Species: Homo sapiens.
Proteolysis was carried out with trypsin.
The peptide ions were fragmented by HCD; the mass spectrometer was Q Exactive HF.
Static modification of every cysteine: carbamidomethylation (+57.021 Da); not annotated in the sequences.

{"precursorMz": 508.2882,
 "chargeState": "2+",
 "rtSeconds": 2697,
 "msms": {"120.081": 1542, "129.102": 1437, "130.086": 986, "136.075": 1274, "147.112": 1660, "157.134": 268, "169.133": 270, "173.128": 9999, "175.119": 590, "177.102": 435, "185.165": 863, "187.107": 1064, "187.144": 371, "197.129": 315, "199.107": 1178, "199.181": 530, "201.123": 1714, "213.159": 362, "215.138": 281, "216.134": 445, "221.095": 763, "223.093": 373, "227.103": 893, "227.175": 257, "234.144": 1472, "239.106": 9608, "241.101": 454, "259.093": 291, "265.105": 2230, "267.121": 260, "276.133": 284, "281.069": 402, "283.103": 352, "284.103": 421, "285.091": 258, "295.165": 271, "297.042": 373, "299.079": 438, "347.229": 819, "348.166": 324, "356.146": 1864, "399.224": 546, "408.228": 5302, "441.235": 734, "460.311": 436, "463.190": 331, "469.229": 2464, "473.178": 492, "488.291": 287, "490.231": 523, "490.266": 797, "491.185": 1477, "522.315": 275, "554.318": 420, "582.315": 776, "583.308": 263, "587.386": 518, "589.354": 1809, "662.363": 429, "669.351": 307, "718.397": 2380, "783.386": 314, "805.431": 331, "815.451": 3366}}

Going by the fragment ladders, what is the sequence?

Precursor m/z 508.2882 at 2+ works out to 1014.562 Da neutral mass.

For the y series, read from the C-terminus and start from water plus a proton (19.018):
y1 147.112: +128.094 = K
y2 234.144: +87.032 = S
y3 347.229: +113.085 = L/I
y4 460.311: +113.082 = L/I
y5 589.354: +129.043 = E
y6 718.397: +129.043 = E
y7 815.451: +97.054 = P
MH+ - last y ion: 200.12 = perhaps L/I + S, or T + V (order unknown)

Sequence with mass gaps: <200.12>PEELLSK. Read L as L or I.

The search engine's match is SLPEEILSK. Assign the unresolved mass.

The gap of 200.12 is SL, calculated 200.116.
Its calculated mass is 1014.560 Da, and the precursor gives 1014.562.

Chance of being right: 0.99
Annotated peaks:
129.10,y1-H2O+
130.09,y1-NH3+
147.11,y1+
173.13,a2+
199.11,PE-CO internal
199.18,IL-CO internal
201.12,b2+
216.13,y2-H2O+
227.10,PE internal
227.18,IL internal
234.14,y2+
259.09,EE internal
347.23,y3+
356.15,PEE internal
399.22,y7-H2O++
408.23,y7++
460.31,y4+
469.23,LPEE internal
582.32,PEEIL internal
589.35,y5+
718.40,y6+
815.45,y7+